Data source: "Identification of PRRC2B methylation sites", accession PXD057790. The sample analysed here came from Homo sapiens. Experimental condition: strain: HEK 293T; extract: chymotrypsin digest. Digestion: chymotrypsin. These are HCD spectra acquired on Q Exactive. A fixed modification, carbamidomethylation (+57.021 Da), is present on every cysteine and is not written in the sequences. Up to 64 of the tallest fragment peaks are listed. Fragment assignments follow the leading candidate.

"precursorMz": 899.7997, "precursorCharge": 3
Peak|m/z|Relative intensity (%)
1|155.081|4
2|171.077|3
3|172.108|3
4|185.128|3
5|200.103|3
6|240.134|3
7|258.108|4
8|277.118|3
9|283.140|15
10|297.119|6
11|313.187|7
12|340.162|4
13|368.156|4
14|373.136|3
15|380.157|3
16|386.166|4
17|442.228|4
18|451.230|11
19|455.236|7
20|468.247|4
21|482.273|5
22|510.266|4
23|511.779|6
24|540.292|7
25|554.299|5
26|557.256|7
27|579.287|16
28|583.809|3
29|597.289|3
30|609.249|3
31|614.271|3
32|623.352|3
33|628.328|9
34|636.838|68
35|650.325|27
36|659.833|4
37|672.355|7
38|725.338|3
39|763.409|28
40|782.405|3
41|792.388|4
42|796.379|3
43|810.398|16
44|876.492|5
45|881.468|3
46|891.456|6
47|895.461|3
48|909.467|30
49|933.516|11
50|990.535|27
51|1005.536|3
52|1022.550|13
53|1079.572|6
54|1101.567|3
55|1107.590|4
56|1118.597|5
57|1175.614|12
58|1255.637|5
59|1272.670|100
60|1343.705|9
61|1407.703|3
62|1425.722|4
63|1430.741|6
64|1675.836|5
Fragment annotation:
y3	451.230
y4	579.287
y5	650.325
y6	763.409
y7	876.492
y8	933.516
y9	990.535
y10	1118.597
y11	1175.614
y12	1272.670
y12^2	636.838
y13	1343.705
y13^2	672.355
y14	1430.741
y17	1675.836
b2	185.128
b3	313.187
b4	442.228
b5	557.256
b6	614.271
b8	810.398
b9	909.467
b10	1022.550
b11	1079.572
b15	1425.722
y2-H2O	277.118
y10-NH3	1101.567
y12-NH3	1255.637
y12-NH3^2	628.328
b8-H2O	792.388
b9-H2O	891.456
b15-H2O	1407.703
a8	782.405
a9	881.468
internal GP	155.081
internal AQ-CO	172.108
internal AQ	200.103
internal QE	258.108
internal PGQ	283.140
internal PGQG	340.162
internal QED	373.136
internal PGQGGI	510.266
Rank 1: LAQEDGPVVIGSTSAPGQGGILAQREF - 99%
Modifications: none; Chemical formula: C117H189N33O40; Calculated monoisotopic mass: 2696.3770 Da; Precursor mass error: +0.1 ppm; Share of listed intensity explained: 85%; Bonds covered: 21 of 26; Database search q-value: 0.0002; From protein: Translocon-associated protein subunit beta (SSR2, P43308); Species: Homo sapiens; Observed mass: 2696.377 Da; Residues whose order the peaks leave open: L1-A2, P7-V8, S12-T13, R25-F27